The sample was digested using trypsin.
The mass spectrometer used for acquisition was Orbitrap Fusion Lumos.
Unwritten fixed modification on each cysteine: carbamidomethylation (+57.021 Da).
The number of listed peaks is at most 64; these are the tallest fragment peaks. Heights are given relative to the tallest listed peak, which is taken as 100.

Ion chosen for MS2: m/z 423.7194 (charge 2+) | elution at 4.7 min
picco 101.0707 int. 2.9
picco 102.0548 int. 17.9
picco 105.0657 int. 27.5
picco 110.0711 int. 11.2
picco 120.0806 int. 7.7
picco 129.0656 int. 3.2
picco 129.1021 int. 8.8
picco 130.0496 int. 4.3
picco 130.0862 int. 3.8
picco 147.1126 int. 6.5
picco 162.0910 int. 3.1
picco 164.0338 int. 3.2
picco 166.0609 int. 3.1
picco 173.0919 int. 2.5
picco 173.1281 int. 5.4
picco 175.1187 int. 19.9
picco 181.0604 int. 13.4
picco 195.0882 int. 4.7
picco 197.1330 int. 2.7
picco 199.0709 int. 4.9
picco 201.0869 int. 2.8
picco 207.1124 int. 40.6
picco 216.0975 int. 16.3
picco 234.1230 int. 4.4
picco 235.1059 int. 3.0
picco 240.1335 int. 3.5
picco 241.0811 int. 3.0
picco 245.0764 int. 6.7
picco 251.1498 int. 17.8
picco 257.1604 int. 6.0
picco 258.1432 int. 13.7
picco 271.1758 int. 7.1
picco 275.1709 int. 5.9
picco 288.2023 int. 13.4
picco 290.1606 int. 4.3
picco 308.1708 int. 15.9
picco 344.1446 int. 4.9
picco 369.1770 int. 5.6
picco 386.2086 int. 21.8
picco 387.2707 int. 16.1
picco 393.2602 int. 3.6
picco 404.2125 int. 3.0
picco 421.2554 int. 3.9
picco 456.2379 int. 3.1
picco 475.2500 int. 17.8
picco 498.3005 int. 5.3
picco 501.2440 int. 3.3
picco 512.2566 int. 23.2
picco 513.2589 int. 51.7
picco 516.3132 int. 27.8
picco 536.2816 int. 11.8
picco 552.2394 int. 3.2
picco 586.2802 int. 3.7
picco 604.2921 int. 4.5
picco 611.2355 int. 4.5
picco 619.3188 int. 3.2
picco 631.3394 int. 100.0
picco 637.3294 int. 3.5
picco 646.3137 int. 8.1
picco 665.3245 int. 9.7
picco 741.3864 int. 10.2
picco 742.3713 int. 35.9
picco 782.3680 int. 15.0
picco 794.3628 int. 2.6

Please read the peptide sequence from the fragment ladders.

The 2+ precursor ion, m/z 423.7194, has neutral mass 845.424 Da.

Stepping through the y ions from the C-terminus, beginning from water plus a proton (19.018):
y1 175.1187: +156.1009 = R
y2 288.2023: +113.0836 = L/I
y3 387.2707: +99.0684 = V
y4 516.3132: +129.0425 = E
y5 631.3394: +115.0262 = D
Subtract the last y ion from the whole peptide (MH+): 215.09 = a gap, perhaps N + T, or Q + S

Together the steps give [215.09]DEVLR, with each open stretch written as its mass. I and L are not distinguished.

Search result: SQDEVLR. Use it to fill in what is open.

The gap of 215.09 is SQ, calculated 215.091.
Total: 845.424 Da calculated, 845.424 Da from the precursor.

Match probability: 99%
Explained peaks:
175.1187  y1
288.2023  y2
387.2707  y3
516.3132  y4
631.3394  y5
216.0975  b2
271.1758  y2-NH3
498.3005  y4-H2O
741.3864  y6-H2O
742.3713  y6-NH3
199.0709  b2-NH3
344.1446  internal DEV
101.0707  Q immonium
102.0548  E immonium
Another precursor seems to contribute: LHGLDEEAEQK (3+), giving y1 147.1126, b2 251.1498, y2 275.1709, b3 308.1708, y3 404.2125, b4 421.2554, y4 475.2500, b5 536.2816, y5 604.2921, b6 665.3245, b7 794.3628